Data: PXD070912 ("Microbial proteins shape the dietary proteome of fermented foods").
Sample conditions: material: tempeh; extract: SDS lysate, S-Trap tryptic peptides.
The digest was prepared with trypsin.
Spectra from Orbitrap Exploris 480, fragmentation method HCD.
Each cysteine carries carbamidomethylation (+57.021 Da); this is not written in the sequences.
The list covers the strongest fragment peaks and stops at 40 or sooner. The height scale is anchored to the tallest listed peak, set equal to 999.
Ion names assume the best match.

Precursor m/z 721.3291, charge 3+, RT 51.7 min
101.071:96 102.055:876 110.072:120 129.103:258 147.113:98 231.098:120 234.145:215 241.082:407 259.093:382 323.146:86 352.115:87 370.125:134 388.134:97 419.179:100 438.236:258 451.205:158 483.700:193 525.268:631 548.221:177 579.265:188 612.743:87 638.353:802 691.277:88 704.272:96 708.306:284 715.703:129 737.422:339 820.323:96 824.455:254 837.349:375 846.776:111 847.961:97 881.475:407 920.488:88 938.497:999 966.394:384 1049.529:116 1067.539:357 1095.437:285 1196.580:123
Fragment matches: 101.071 is a1+; 102.055 is immonium E; 110.072 is immonium H; 129.103 is y1-H2O+; 147.113 is y1+; 231.098 is internal-Q[+0.9840]Q[+0.9840]-CO; 234.145 is y2+; 259.093 is internal-Q[+0.9840]Q[+0.9840]; 323.146 is internal-GQH; 370.125 is internal-Q[+0.9840]Q[+0.9840]E-H2O; 388.134 is internal-Q[+0.9840]Q[+0.9840]E; 419.179 is b7++; 438.236 is y4+; 451.205 is b4+; 483.700 is b8++; 525.268 is y5+; 548.221 is b9++; 579.265 is b5+; 612.743 is b10++; 638.353 is y6+; 691.277 is b6-NH3+; 704.272 is b13-H2O++; 708.306 is b6+; 737.422 is y7+; 820.323 is b7-NH3+; 824.455 is y8+; 837.349 is b7+; 881.475 is y9+; 920.488 is y10-H2O+; 938.497 is y10+; 966.394 is b8+; 1049.529 is y11-H2O+; 1067.539 is y11+; 1095.437 is b9+; 1196.580 is y12+
Rank 1: QGQHQQ[+0.9840]Q[+0.9840]EEEGGSVLSGFSK (prob. 90%)
Formula: C89H136N26O37 | Mass error: +4.4 ppm | Matched intensity: 92% | Bond coverage: 15 of 19 | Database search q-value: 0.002 | Measured neutral mass: 2160.965 Da